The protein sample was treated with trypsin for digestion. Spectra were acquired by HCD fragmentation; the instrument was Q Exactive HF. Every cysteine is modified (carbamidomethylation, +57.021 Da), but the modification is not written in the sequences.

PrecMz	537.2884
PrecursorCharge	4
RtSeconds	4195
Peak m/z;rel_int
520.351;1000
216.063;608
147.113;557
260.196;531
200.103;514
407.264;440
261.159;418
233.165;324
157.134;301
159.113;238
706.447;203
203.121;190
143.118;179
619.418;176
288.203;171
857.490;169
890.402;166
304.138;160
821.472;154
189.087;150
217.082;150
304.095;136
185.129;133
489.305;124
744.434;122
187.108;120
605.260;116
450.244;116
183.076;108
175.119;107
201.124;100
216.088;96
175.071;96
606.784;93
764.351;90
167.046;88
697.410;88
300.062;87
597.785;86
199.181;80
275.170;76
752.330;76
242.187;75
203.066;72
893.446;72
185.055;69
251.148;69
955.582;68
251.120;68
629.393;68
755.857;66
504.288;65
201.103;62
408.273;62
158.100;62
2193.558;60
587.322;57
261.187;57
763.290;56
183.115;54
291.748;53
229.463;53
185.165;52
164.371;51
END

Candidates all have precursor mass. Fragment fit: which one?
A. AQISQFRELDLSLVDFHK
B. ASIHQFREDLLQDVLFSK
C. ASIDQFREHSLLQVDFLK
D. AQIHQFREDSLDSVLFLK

Best fit: D
Series b and y, matched ions: 2 for A, 1 for B, 4 for C and 10 for D.

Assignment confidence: very high
Peak labels:
520.351,y4
147.113,y1
260.196,y2
200.103,b2
407.264,y3
261.159,internal-LF
233.165,internal-LF-CO
159.113,internal-SV-CO
706.447,y6
619.418,y5
821.472,y7
187.108,internal-SV
450.244,b4
183.076,b2-NH3
201.124,internal-SL
175.071,internal-DS-CO
606.784,b10^2
597.785,b10-H2O^2
242.187,y2-H2O
203.066,internal-DS
185.055,internal-DS-H2O
251.148,internal-IH